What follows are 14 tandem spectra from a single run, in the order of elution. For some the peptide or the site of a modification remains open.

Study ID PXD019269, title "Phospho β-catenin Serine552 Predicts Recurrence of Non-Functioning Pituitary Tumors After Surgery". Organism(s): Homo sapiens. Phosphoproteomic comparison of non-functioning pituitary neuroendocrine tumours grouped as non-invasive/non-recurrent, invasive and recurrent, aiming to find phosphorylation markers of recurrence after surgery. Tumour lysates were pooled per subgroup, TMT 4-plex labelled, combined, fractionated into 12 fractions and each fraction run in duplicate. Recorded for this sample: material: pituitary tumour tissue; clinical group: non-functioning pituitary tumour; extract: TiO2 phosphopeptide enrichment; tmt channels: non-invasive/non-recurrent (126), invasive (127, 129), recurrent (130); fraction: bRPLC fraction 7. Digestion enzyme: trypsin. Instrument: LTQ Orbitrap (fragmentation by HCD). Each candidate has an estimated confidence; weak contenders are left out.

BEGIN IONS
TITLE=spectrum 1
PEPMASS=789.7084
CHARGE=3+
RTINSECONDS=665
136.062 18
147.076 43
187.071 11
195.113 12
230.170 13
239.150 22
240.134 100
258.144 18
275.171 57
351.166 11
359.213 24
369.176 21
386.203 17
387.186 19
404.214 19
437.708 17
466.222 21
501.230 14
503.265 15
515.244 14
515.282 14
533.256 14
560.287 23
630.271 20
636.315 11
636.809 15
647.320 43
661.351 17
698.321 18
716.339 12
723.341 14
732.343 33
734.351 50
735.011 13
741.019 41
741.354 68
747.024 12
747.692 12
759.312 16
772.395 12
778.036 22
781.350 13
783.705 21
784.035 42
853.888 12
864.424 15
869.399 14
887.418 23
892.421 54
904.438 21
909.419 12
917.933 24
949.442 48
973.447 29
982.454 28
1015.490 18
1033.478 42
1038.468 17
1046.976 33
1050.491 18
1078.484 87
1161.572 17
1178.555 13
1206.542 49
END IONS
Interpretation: (tmt)-EGSRSMMGEREGQHYPER picked at isotope +2 (prob. 35%)
Peak annotations: 351.17 is y5(2+), 853.89 is y14(2+), 359.21 is b1, 503.27 is b3, 533.26 is b8(2+), 869.40 is y7-17, 892.42 is b14-18(2+), 230.17 is tag ion

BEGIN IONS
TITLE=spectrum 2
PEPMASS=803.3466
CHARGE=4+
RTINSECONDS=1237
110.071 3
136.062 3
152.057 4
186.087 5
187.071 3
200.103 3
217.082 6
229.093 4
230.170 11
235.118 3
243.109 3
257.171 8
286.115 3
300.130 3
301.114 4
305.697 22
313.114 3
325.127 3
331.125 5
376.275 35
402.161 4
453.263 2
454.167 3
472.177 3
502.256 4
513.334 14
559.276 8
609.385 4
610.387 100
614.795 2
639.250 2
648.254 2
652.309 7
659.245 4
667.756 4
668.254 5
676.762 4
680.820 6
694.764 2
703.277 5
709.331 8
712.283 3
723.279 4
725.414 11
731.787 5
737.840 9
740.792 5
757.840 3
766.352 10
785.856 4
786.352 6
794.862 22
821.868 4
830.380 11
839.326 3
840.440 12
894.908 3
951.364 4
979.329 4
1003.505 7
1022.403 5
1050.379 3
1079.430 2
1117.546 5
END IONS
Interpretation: TDNAGDQHGGGGGGGGGAGAAGGGGGGENYDDPHK(tmt) (prob. 99%)
Elemental formula: C124[13C]4H189N44[15N]O53
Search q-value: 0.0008
Peak annotations: 376.28 is y1, 513.33 is y2, 257.17 is y2(2+), 610.39 is y3, 305.70 is y3(2+), 725.41 is y4, 840.44 is y5, 1003.51 is y6, 502.26 is y6(2+), 1117.55 is y7, 559.28 is y7(2+), 652.31 is y9(2+), 680.82 is y10(2+), 709.33 is y11(2+), 737.84 is y12(2+), 766.35 is y13(2+), 794.86 is y14(2+), 830.38 is y15(2+), 217.08 is b2, 331.13 is b3, 402.16 is b4, 839.33 is b8, 648.25 is b16(2+), 676.76 is b17(2+), 712.28 is b18(2+), 740.79 is b19(2+), 614.80 is y8-18(2+), 757.84 is y13-17(2+), 785.86 is y14-18(2+), 786.35 is y14-17(2+), 821.87 is y15-17(2+), 313.11 is b3-18, 1050.38 is b12-17, 639.25 is b16-18(2+), 667.76 is b17-18(2+), 668.25 is b17-17(2+), 703.28 is b18-18(2+), 731.79 is b19-18(2+), 186.09 is int(NA), 187.07 is int(GE), 200.10 is int(AGA), 229.09 is int(GGGG), 235.12 is int(PH), 243.11 is int(NAG), 301.11 is int(DNA), 110.07 is H immonium, 230.17 is tag ion

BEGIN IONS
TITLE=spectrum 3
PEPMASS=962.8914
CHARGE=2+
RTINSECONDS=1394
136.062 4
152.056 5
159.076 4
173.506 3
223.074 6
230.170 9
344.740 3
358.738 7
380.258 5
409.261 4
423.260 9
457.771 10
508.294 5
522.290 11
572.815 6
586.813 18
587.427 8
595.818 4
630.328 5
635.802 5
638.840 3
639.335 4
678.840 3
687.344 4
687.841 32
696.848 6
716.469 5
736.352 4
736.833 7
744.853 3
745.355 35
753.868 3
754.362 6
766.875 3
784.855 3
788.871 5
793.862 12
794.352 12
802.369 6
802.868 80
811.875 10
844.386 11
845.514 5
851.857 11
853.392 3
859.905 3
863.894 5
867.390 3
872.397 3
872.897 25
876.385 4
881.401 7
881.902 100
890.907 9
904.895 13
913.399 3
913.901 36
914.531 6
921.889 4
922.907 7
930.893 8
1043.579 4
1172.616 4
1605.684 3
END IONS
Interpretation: (tmt)-K(tmt)EES(ph)EESDDDM(ox)G (prob. 99%)
Elemental formula: C67[13C]8H120N15[15N]2O37PS
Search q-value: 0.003
Peptide ends: one end was not made by the enzyme
Peak annotations: 223.07 is y2, 587.43 is b1, 716.47 is b2, 845.51 is b3, 635.80 is b6(2+), 736.83 is b8(2+), 794.35 is b9(2+), 851.86 is b10(2+), 159.08 is y2-64, 914.53 is b4-98, 1043.58 is b5-98, 1172.62 is b6-98, 586.81 is b6-98(2+), 630.33 is b7-98(2+), 687.84 is b8-98(2+), 745.36 is b9-98(2+), 802.87 is b10-98(2+), 876.39 is b11-98(2+), 913.90 is precursor-98(2+), 930.89 is precursor-64(2+), 230.17 is tag ion

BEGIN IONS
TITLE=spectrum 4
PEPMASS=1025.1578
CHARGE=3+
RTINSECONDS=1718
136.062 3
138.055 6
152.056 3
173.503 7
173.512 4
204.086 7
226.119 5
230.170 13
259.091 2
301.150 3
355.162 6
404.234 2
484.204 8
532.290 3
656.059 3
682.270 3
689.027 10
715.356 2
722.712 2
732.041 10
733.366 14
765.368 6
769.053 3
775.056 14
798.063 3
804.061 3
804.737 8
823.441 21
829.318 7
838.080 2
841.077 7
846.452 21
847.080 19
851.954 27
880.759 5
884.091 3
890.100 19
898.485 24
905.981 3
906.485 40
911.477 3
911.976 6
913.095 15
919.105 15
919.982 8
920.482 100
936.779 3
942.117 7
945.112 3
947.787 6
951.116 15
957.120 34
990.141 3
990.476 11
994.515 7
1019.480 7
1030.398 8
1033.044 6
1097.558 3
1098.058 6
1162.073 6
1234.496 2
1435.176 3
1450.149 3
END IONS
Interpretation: (tmt)-SSQGGSLPSEEK(tmt)GHPQEESEESNVS (prob. 90%)
Elemental formula: C120[13C]8H203N33[15N]2O52
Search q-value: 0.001
Peptide ends: one end was not made by the enzyme
Peak annotations: 1234.50 is y11, 404.23 is b2, 532.29 is b3, 733.37 is b6, 846.45 is b7, 823.44 is b12(2+), 851.95 is b13(2+), 920.48 is b14(2+), 1033.04 is b16(2+), 1097.56 is b17(2+), 1162.07 is b18(2+), 1435.18 is b23(2+), 301.15 is y3-18, 715.36 is b6-18, 911.48 is b14-18(2+), 911.98 is b14-17(2+), 1019.48 is precursor-17(3+), 355.16 is int(PQE), 484.20 is int(PQEE), 230.17 is tag ion, 1098.06 is b17(2+) 13C

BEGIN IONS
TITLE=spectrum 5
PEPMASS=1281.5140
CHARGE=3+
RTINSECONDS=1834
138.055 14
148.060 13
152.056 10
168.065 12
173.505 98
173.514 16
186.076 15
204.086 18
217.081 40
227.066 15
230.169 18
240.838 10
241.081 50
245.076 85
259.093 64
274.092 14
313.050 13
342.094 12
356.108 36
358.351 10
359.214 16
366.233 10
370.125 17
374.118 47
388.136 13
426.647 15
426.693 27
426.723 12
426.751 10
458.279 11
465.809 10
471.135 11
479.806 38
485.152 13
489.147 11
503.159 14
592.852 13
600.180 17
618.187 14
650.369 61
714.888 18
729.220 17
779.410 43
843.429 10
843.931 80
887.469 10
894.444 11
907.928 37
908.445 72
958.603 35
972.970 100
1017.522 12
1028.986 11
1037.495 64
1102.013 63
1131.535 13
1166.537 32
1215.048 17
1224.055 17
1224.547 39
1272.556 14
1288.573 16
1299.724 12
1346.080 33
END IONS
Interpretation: (tmt)-KK(tmt)NEPEDEEEEEEEEDEDEEEEDEDEE (prob. 98%)
Elemental formula: C147[13C]8H230N32[15N]2O79
Peak annotations: 148.06 is y1, 958.60 is b4, 479.81 is b4(2+), 592.85 is b6(2+), 1299.72 is b7, 650.37 is b7(2+), 714.89 is b8(2+), 779.41 is b9(2+), 843.93 is b10(2+), 908.45 is b11(2+), 972.97 is b12(2+), 1037.50 is b13(2+), 1102.01 is b14(2+), 1166.54 is b15(2+), 1224.06 is b16(2+), 1288.57 is b17(2+), 1346.08 is b18(2+), 259.09 is y2-18, 374.12 is y3-18, 503.16 is y4-18, 618.19 is y5-18, 1028.99 is b13-17(2+), 1215.05 is b16-18(2+), 217.08 is int(ED-28), 227.07 is int(ED-18), 245.08 is int(ED), 370.13 is int(EEE-18), 388.14 is int(EEE), 489.15 is int(EDED), 230.17 is tag ion, 1224.55 is b16(2+) 13C

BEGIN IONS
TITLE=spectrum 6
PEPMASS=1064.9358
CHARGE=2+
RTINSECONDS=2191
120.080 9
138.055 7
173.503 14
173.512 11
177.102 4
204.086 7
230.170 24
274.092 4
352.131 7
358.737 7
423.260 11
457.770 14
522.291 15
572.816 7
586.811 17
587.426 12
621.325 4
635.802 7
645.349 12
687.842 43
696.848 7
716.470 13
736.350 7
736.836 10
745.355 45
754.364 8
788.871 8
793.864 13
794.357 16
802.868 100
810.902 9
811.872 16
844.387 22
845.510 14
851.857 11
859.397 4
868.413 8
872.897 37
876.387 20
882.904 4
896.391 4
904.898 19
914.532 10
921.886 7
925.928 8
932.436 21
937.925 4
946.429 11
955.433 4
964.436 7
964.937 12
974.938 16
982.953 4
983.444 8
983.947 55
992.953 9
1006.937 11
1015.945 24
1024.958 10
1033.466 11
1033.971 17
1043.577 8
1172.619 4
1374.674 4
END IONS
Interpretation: (tmt)-K(tmt)EES(ph)EESDDDM(ox)GFG (prob. 99%)
Elemental formula: C78[13C]8H132N17[15N]2O39PS
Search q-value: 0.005
Peptide ends: one end was not made by the enzyme
Peak annotations: 587.43 is b1, 716.47 is b2, 845.51 is b3, 736.84 is b8(2+), 794.36 is b9(2+), 851.86 is b10(2+), 914.53 is b4-98, 1043.58 is b5-98, 1172.62 is b6-98, 1374.67 is b8-98, 687.84 is b8-98(2+), 745.36 is b9-98(2+), 802.87 is b10-98(2+), 876.39 is b11-98(2+), 904.90 is b12-98(2+), 1015.95 is precursor-98(2+), 352.13 is int(M(ox)GF), 120.08 is F immonium, 230.17 is tag ion

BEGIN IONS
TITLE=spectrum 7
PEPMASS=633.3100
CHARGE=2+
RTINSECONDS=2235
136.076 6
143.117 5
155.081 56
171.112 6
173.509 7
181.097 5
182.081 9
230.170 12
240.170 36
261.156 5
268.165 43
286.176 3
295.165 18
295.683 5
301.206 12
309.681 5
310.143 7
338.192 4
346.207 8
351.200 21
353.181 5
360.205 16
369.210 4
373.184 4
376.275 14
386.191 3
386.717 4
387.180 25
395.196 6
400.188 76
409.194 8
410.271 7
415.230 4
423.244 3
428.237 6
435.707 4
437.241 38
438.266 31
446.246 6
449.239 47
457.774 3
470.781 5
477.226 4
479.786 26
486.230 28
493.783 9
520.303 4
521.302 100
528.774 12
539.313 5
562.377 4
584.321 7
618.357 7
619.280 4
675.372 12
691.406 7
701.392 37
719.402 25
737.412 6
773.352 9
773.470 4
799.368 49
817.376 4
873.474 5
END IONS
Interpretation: (tmt)-AHT(ph)PTPGIY (prob. 99%)
Elemental formula: C52[13C]4H86N12[15N]O18P
Peptide ends: one end was not made by the enzyme
Peak annotations: 182.08 is y1, 295.17 is y2, 449.24 is y4, 301.21 is b1, 438.27 is b2, 619.28 is b3, 817.38 is b5, 409.19 is b5(2+), 486.23 is b7(2+), 521.30 is b3-98, 618.36 is b4-98, 309.68 is b4-98(2+), 719.40 is b5-98, 799.37 is b5-18, 360.21 is b5-98(2+), 400.19 is b5-18(2+), 873.47 is b7-98, 437.24 is b7-98(2+), 477.23 is b7-18(2+), 493.78 is b8-98(2+), 410.27 is a2, 584.32 is precursor-98(2+), 143.12 is int(GI-28), 155.08 is int(PG), 171.11 is int(GI), 268.17 is int(PGI), 353.18 is int(PTPG), 369.21 is int(TPGI), 136.08 is Y immonium, 230.17 is tag ion

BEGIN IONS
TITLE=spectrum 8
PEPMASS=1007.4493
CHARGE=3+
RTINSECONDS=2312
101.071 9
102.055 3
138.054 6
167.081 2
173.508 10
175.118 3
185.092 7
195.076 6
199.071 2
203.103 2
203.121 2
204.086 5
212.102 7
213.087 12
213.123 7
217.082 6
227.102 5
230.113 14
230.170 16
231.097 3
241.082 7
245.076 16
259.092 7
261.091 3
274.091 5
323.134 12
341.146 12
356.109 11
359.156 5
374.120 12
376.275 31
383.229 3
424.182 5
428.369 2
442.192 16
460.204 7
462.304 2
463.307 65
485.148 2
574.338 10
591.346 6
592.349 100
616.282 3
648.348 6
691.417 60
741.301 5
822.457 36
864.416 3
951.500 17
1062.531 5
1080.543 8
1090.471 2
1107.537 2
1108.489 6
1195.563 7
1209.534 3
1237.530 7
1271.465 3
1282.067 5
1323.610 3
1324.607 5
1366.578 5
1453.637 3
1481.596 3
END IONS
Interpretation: ETQTPLATHQSEEDEEDEEMVESK(tmt) (prob. 99%)
Elemental formula: C120[13C]4H195N30[15N]O54S
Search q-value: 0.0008
Peak annotations: 376.28 is y1, 463.31 is y2, 592.35 is y3, 691.42 is y4, 822.46 is y5, 951.50 is y6, 1080.54 is y7, 1195.56 is y8, 1324.61 is y9, 231.10 is b2, 359.16 is b3, 460.20 is b4, 1107.54 is b10, 1323.61 is b12, 574.34 is y3-18, 1062.53 is y7-18, 213.09 is b2-18, 341.15 is b3-18, 442.19 is b4-18, 102.06 is a1, 203.10 is a2, 199.07 is int(SE-18), 212.10 is int(TQ-18), 217.08 is int(SE), 230.11 is int(TQ), 241.08 is int(EE-18), 245.08 is int(ED), 259.09 is int(EE), 261.09 is int(EM), 356.11 is int(EED-18), 374.12 is int(EED), 383.23 is int(TPLA), 648.35 is int(PLATHQ), 101.07 is Q immonium, 230.17 is tag ion

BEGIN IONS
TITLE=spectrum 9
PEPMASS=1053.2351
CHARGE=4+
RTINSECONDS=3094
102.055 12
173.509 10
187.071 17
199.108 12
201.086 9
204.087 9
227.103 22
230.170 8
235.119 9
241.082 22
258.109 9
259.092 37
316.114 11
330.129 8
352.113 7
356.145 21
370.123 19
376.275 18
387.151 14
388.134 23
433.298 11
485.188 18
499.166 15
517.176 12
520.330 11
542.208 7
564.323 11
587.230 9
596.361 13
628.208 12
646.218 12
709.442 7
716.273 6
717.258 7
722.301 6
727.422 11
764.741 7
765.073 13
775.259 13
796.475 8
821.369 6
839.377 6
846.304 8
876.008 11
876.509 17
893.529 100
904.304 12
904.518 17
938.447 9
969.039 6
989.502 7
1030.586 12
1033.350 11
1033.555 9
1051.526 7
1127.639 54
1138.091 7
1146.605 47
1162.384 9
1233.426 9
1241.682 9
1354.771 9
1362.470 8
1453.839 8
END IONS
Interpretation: EEEEEEEEEAEAGEEAVPEEEGPTVVLNPHPSLGYK(tmt) (prob. 99%)
Elemental formula: C177[13C]4H274N41[15N]O73
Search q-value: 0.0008
Peak annotations: 376.28 is y1, 596.36 is y3, 709.44 is y4, 796.48 is y5, 893.53 is y6, 1030.59 is y7, 1127.64 is y8, 564.32 is y8(2+), 1241.68 is y9, 1354.77 is y10, 1453.84 is y11, 727.42 is y11(2+), 876.01 is y14(2+), 904.52 is y15(2+), 969.04 is y16(2+), 1033.56 is y17(2+), 1146.61 is y19(2+), 764.74 is y19(3+), 259.09 is b2, 388.13 is b3, 517.18 is b4, 646.22 is b5, 775.26 is b6, 904.30 is b7, 1033.35 is b8, 1162.38 is b9, 1233.43 is b10, 1362.47 is b11, 876.51 is y6-17, 1138.09 is y19-17(2+), 241.08 is b2-18, 370.12 is b3-18, 499.17 is b4-18, 628.21 is b5-18, 102.06 is a1, 187.07 is int(GE), 199.11 is int(PT), 201.09 is int(EA), 227.10 is int(PE), 235.12 is int(PH), 258.11 is int(EAG), 316.11 is int(GEE), 330.13 is int(EEA), 356.15 is int(PEE), 387.15 is int(EAGE), 485.19 is int(PEEE), 542.21 is int(PEEEG), 230.17 is tag ion, 765.07 is y19(3+) 13C

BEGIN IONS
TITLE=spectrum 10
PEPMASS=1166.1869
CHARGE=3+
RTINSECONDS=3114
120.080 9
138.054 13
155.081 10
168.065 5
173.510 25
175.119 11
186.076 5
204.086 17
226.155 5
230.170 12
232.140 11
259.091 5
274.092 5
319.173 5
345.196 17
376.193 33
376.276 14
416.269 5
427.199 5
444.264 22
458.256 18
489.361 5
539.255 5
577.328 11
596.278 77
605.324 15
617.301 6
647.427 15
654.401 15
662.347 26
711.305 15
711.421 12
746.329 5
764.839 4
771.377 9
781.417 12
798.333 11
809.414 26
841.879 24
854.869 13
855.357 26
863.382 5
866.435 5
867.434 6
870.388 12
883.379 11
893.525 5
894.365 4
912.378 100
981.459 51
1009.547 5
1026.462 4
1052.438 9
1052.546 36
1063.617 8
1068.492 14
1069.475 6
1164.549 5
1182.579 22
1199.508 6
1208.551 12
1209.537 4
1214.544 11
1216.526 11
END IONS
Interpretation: (tmt)-GGNFGFGDSRGGGGNFGPGPGSN(deam)FRGGSDGYGSGR picked at isotope +1 (prob. 80%) / (tmt)-GGNFGFGDSRGGGGN(deam)FGPGPGSNFRGGSDGYGSGR picked at isotope +1 (prob. 5%)
Peak annotations for the first candidate: 175.12 is y1, 232.14 is y2, 319.17 is y3, 376.19 is y4, 539.26 is y5, 596.28 is y6, 711.31 is y7, 798.33 is y8, 855.36 is y9, 912.38 is y10, 863.38 is y18(2+), 458.26 is b3, 605.32 is b4, 662.35 is b5, 809.41 is b6, 866.44 is b7, 981.46 is b8, 1068.49 is b9, 1214.54 is b24(2+), 894.37 is y10-18, 854.87 is y18-17(2+), 883.38 is y19-17(2+), 577.33 is a4, 781.42 is a6, 155.08 is int(GP), 120.08 is F immonium, 230.17 is tag ion, 867.43 is b7 13C

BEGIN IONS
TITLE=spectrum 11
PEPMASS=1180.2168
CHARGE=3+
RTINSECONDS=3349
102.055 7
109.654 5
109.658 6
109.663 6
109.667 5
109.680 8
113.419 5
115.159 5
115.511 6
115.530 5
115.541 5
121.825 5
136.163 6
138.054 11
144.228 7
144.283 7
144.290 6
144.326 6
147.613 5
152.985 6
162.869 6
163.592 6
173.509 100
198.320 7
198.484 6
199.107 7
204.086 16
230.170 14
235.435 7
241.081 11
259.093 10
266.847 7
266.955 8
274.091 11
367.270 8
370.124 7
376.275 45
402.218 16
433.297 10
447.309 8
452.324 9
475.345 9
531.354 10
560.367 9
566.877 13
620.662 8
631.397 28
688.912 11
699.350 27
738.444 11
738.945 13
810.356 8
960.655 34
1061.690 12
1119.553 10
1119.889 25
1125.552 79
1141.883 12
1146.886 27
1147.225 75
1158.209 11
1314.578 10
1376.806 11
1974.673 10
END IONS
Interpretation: (tmt)-GDLS(ph)DVEEEEEEEM(ox)DVDEATGAVK(tmt)K(tmt) picked at isotope +2 (prob. 99%)
Elemental formula: C135[13C]12H238N30[15N]3O62PS
Peak annotations: 376.28 is y1, 367.27 is y2(2+), 452.32 is y4(2+), 960.66 is y5, 531.35 is y6(2+), 566.88 is y7(2+), 631.40 is y8(2+), 1376.81 is y9, 688.91 is y9(2+), 738.44 is y10(2+), 402.22 is b2, 699.35 is b5-98, 1314.58 is b10-98, 1146.89 is precursor-98(3+), 1158.21 is precursor-64(3+), 102.06 is E immonium, 230.17 is tag ion, 738.95 is y10(2+) 13C, 1147.23 is precursor-98(3+) 13C

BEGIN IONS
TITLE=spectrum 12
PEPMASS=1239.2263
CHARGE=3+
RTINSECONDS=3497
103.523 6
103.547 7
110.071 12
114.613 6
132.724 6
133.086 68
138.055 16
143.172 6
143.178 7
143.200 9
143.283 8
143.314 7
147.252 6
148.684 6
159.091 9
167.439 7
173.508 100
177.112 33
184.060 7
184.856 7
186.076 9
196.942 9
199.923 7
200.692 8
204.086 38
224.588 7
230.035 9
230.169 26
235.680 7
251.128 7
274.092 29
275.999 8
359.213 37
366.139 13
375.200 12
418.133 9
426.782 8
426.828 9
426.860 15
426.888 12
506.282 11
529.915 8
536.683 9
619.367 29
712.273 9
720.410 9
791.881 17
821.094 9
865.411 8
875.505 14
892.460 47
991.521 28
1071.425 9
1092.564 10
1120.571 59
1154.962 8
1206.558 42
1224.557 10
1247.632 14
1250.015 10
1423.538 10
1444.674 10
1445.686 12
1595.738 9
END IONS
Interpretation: (tmt)-EFITGDVEPTDAESEWHS(ph)ENEEEEK(tmt)LAG (prob. 90%)
Elemental formula: C151[13C]8H238N35[15N]2O63P
Peptide ends: one end was not made by the enzyme
Peak annotations: 875.51 is y6, 1247.63 is y9, 1250.02 is y19(2+), 359.21 is b1, 506.28 is b2, 619.37 is b3, 720.41 is b4, 892.46 is b6, 991.52 is b7, 1120.57 is b8, 1445.69 is y11-98, 791.88 is y12-98(2+), 1206.56 is precursor-98(3+), 110.07 is H immonium, 159.09 is W immonium, 230.17 is tag ion

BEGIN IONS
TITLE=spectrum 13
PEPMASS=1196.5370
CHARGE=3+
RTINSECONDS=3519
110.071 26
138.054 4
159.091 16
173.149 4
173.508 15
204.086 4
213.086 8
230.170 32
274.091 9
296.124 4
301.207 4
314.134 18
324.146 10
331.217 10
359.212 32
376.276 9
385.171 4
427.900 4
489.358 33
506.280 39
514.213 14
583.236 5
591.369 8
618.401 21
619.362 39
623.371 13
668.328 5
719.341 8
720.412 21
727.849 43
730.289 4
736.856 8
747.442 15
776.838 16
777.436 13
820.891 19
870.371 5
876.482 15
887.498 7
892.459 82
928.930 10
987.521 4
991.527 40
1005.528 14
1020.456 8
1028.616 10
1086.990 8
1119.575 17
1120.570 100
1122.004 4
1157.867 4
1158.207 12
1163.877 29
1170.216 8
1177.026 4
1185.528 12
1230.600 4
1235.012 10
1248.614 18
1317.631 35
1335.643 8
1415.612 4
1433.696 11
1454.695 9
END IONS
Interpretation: (tmt)-EFITGDVEPTDAESEWHS(ph)ENEEEEK(tmt)L (prob. 98%)
Elemental formula: C146[13C]8H230N33[15N]2O61P
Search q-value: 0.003
Peptide ends: one end was not made by the enzyme
Peak annotations: 489.36 is y2, 618.40 is y3, 747.44 is y4, 876.48 is y5, 1005.53 is y6, 1119.58 is y7, 1248.61 is y8, 1415.61 is y9, 776.84 is y10(2+), 359.21 is b1, 506.28 is b2, 619.36 is b3, 720.41 is b4, 777.44 is b5, 892.46 is b6, 991.53 is b7, 1120.57 is b8, 1433.70 is b11, 1086.99 is b17(2+), 1235.01 is b19(2+), 987.52 is y6-18, 1230.60 is y8-18, 1317.63 is y9-98, 1454.70 is y10-98, 727.85 is y10-98(2+), 820.89 is y11-98(2+), 928.93 is y13-98(2+), 1185.53 is y18-98(2+), 331.22 is a1, 591.37 is a3, 1163.88 is precursor-98(3+), 296.12 is int(PTD-18), 314.13 is int(PTD), 324.15 is int(WH), 385.17 is int(PTDA), 514.21 is int(PTDAE), 110.07 is H immonium, 159.09 is W immonium, 230.17 is tag ion

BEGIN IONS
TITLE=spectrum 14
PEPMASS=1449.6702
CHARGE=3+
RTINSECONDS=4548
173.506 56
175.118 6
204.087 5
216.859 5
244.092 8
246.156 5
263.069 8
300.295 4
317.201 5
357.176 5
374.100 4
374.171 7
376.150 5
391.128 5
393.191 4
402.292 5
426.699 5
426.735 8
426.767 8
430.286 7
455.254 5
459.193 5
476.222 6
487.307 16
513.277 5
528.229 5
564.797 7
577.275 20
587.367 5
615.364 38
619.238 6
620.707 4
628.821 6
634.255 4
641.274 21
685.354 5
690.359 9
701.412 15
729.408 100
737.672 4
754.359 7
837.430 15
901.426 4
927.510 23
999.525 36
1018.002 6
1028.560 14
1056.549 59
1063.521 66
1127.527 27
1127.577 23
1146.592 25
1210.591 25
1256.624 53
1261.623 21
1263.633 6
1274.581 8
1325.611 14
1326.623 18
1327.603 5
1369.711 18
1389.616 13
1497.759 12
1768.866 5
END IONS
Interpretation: (tmt)-SLGQNPTEAELQDM(ox)INEVDADGNGTIDFPEFLTMM(diox)AR (prob. 50%) / (tmt)-SLGQNPTEAELQDM(ox)INEVDADGNGTIDFPEFLTM(diox)MAR (prob. 35%)
The fragments leave the site open.
Peak annotations for the first candidate: 175.12 is y1, 246.16 is y2, 641.27 is y5, 754.36 is y6, 901.43 is y7, 1127.53 is y9, 1274.58 is y10, 1389.62 is y11, 317.20 is b1, 430.29 is b2, 487.31 is b3, 615.36 is b4, 729.41 is b5, 927.51 is b7, 1056.55 is b8, 1127.58 is b9, 1256.62 is b10, 1369.71 is b11, 1497.76 is b12, 402.29 is a2, 587.37 is a4, 701.41 is a5, 1028.56 is a8, 244.09 is int(QD), 263.07 is int(DM(ox)), 357.18 is int(LQD), 374.17 is int(FPE), 376.15 is int(DM(ox)I), 391.13 is int(QDM(ox)), 528.23 is int(PTEAE)